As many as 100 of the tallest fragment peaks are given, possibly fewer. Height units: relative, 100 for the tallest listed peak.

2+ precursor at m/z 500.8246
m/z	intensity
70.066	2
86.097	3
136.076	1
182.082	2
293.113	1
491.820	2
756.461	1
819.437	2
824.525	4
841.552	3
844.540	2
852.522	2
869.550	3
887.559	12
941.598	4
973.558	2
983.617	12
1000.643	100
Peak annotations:
y7	844.540
b6	756.461
b7 +L	869.550
b7-17	852.522
a7	841.552
precursor-18(2+)	491.820
precursor	1000.643
Imm-P	70.066
Imm-L/I	86.097
Ranked matches:
1) RPRKAFLL, 0.90
Mods: none
Formula: C47H81N15O9
Monoisotopic mass: 999.6342 Da
Precursor mass error: +0.5 ppm
Explained intensity: 74%
Protein: Protein disulfide-isomerase A4 (PDIA4, P13667)

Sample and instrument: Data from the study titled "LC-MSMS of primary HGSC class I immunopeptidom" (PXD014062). The sample material stems from Homo sapiens. Sample details: material: ovarian tumor tissue; clinical group: high-grade serous ovarian carcinoma; extract: MHC class I immunoprecipitated peptides (W6/32). Protease: none. The instrument used was Q Exactive HF.